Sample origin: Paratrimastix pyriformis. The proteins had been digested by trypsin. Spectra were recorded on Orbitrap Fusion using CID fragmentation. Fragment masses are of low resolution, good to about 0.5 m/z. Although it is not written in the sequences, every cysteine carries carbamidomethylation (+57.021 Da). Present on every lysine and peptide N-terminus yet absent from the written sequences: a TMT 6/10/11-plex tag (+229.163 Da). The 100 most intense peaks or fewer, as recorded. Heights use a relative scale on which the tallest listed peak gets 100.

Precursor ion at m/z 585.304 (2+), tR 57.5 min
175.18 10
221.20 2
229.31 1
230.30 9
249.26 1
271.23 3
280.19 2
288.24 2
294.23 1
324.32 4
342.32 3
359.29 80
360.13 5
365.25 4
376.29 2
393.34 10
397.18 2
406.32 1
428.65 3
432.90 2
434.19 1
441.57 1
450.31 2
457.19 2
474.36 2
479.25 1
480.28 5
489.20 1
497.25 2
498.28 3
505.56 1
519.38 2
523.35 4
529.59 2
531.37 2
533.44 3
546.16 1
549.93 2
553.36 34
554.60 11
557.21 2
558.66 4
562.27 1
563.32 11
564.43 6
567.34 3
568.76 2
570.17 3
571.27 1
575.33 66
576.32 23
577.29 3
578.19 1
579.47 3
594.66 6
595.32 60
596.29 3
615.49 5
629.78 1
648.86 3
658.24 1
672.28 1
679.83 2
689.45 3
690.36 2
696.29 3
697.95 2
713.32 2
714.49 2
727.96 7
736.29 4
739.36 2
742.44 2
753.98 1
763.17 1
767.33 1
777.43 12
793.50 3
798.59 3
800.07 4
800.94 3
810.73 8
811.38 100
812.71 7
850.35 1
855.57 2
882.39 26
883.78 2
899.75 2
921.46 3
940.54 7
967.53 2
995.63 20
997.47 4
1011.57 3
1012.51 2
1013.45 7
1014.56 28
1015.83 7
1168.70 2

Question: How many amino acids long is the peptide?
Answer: 8 residues in total.

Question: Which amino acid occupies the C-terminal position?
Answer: Arginine, written R.

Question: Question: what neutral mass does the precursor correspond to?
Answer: 1168.593 Da, the result of (m/z minus 1.00728) times 2.

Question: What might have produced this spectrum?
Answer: YSDTDALR (confident)

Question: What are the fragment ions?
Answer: 811.38 b5, 359.29 y3, 575.33 y5, 595.32 b3, 882.39 b6, 995.63 b7, 777.43 y7, 393.34 b1, 175.18 y1, 480.28 b2, 360.13 y3 M+1, 365.25 a1, 596.29 b3 M+1, 696.29 b4, 342.32 y3-NH3, 271.23 y2-NH3, 567.34 a3, 457.19 y4-NH3, 967.53 a7